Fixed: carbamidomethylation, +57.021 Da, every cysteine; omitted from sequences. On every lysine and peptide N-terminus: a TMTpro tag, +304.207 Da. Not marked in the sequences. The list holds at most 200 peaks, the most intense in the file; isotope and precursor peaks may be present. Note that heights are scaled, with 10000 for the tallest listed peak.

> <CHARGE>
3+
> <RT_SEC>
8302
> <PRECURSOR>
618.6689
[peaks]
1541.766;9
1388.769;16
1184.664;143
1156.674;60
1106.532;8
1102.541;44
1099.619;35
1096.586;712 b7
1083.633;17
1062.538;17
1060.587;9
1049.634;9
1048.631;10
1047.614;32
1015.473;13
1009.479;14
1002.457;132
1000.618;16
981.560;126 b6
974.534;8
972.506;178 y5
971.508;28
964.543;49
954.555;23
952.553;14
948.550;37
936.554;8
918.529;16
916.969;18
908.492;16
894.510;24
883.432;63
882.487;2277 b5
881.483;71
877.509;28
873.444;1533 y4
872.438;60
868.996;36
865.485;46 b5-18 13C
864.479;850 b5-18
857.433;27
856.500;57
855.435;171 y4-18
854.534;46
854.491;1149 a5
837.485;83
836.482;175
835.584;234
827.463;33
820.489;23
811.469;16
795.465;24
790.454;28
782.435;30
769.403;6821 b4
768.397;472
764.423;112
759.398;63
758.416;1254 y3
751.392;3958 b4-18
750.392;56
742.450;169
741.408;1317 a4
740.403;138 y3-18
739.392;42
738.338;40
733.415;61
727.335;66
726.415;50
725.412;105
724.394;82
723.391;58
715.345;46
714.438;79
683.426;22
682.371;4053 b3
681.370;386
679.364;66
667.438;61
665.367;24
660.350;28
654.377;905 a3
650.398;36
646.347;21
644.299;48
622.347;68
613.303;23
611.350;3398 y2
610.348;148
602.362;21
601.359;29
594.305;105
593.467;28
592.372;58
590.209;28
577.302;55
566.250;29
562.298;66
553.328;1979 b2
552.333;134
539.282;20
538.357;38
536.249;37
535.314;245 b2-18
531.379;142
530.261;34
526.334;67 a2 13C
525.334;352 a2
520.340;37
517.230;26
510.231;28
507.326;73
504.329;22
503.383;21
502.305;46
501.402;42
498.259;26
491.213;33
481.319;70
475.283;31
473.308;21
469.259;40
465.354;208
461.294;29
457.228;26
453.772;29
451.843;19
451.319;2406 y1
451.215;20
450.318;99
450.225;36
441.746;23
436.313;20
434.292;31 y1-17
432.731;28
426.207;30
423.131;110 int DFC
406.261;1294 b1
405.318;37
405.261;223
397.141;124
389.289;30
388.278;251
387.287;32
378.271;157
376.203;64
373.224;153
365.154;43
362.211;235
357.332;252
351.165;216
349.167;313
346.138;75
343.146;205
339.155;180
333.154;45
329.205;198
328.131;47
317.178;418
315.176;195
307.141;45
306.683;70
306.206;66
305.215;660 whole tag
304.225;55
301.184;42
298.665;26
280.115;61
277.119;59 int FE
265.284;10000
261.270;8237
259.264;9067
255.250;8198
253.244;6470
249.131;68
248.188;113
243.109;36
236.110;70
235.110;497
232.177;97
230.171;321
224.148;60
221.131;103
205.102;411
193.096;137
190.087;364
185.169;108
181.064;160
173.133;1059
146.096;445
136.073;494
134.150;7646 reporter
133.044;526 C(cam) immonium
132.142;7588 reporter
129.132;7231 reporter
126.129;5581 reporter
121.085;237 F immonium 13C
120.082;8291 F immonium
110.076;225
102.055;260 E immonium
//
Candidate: TFESLVDFCK, almost certain
PTMs: only the fixed ones
Chemical formula: C72[13C]14H134N14[15N]4O24S
Mass error: -2.2 ppm
Matched intensity: 56%
Cleavages seen: 9 of 9
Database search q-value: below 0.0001
Neutral mass: 1852.985 Da
Residues the ladder does not order: none

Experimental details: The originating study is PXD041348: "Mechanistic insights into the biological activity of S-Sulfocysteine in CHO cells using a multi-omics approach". Organism: Cricetulus griseus. Sample conditions: run type: fraction series; strain: CHO-K1 GS; material: cells; extract: tryptic peptides, high pH reversed-phase fraction; fraction: fraction 3. Digestion: trypsin. Instrument: timsTOF Pro.